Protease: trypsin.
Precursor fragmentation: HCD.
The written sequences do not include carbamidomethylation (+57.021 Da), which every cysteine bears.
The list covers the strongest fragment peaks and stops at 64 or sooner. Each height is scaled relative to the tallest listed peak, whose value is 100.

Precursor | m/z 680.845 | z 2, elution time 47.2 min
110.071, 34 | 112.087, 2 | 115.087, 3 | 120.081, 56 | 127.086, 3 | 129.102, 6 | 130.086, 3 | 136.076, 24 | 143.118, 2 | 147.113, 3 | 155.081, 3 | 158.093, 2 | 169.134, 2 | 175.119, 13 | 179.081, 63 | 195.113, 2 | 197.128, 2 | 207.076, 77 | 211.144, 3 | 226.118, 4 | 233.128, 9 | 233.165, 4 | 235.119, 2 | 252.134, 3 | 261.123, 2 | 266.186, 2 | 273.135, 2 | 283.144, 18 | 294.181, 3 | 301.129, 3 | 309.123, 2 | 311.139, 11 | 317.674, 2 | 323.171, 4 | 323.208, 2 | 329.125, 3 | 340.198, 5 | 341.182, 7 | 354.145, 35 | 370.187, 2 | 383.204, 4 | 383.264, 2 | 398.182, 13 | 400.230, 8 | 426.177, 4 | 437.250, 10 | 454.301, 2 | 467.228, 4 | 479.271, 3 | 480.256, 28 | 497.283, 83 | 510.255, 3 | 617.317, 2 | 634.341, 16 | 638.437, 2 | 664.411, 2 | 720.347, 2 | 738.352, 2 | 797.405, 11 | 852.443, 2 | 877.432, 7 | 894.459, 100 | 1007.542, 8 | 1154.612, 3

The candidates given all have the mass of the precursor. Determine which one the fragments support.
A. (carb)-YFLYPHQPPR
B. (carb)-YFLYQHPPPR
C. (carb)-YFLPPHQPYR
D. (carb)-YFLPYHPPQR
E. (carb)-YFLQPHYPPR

D fits best. The b and y ions that match come to 10 for A, 7 for B, 8 for C, 12 for D and 7 for E.

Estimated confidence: secure
Identified fragments:
- 110.071: imm(H)
- 112.087: imm(R-NH3)
- 120.081: imm(F)
- 136.076: imm(Y)
- 158.093: y1-NH3
- 175.119: y1
- 179.081: a1
- 195.113: PP internal
- 207.076: b1
- 211.144: LP internal
- 226.118: PQ internal
- 233.128: PY-CO internal
- 235.119: HP internal
- 261.123: PY internal
- 273.135: YH-CO internal
- 301.129: YH internal
- 317.674: y5++
- 323.171: PPQ internal
- 354.145: b2
- 383.204: y3-NH3
- 398.182: PYH internal
- 400.230: y3
- 467.228: b3
- 479.271: y4-H2O
- 480.256: y4-NH3
- 497.283: y4
- 617.317: y5-NH3
- 634.341: y5
- 720.347: PYHPPQ internal
- 797.405: y6
- 877.432: y7-NH3
- 894.459: y7
- 1007.542: y8
- 1154.612: y9